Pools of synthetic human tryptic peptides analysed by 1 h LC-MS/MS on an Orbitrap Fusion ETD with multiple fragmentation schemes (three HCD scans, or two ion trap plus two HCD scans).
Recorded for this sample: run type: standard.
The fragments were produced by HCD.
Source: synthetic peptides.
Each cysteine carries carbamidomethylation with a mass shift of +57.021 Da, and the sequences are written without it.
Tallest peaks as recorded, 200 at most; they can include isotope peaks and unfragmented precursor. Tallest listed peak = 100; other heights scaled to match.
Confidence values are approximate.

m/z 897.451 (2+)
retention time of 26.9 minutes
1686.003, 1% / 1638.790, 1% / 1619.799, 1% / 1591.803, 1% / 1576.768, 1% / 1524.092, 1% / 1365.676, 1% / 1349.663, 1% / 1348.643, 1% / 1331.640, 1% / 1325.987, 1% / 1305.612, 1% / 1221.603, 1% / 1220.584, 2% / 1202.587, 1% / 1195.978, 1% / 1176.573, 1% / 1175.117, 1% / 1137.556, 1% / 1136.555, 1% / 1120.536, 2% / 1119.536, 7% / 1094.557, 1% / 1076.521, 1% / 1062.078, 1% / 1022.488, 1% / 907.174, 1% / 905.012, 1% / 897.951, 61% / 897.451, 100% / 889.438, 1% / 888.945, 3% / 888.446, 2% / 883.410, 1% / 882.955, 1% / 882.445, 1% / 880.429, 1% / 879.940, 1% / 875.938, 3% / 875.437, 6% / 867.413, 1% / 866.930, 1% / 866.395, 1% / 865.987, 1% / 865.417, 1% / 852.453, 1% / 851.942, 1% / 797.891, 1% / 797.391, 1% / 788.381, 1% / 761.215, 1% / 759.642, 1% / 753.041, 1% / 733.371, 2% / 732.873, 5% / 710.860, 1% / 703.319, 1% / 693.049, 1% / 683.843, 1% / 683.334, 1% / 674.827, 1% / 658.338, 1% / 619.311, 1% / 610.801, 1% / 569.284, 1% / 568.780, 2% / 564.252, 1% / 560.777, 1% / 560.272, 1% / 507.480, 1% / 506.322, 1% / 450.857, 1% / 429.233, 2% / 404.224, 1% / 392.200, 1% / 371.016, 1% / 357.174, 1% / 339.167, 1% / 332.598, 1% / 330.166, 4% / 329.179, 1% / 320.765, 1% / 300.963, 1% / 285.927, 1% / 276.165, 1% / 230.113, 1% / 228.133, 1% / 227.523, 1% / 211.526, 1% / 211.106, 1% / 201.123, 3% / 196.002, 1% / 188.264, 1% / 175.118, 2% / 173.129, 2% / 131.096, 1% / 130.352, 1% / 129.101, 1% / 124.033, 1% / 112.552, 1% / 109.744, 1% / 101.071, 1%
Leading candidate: SIEVQTPGVYRCQTR 99%
Modifications: only the fixed ones; Formula: C75H124N24O25S; Order not fixed by the main ion series: S1-I2, P7-V9, Y10-R11
Peaks accounted for: Q immonium (101.071) | a2 (173.129) | y1 (175.118) | b2 (201.123) | VQ internal (228.133) | QT internal (230.113) | y2 (276.165) | VQT internal (329.179) | b3 (330.166) | EVQ-H2O internal (339.167) | EVQ internal (357.174) | y3 (404.224) | b4 (429.233) | y9-NH3^2 (560.272) | y9-NH3^2+i (560.777) | y4 (564.252) | y9^2 (568.780) | y9^2+i (569.284) | y10-NH3^2 (610.801) | y10^2 (619.311) | b6 (658.338) | y11-NH3^2 (674.827) | y11^2 (683.334) | y5-NH3 (703.319) | y12^2 (732.873) | y12^2+i (733.371) | y13-H2O^2 (788.381) | y13^2 (797.391) | y13^2+i (797.891) | y6-H2O (865.417) | y6-NH3 (866.395) | y6 (883.410) | precursor-H2O^2 (888.446) | precursor-NH3^2 (888.945) | precursor^2 (897.451) | precursor^2+i (897.951) | y8-NH3 (1022.488) | y9-NH3 (1119.536) | y9-NH3+i (1120.536) | y9 (1136.555) | y9+i (1137.556) | y10-NH3 (1220.584) | y11-NH3 (1348.643) | y11 (1365.676) | y13-NH3 (1576.768) | b14 (1619.799)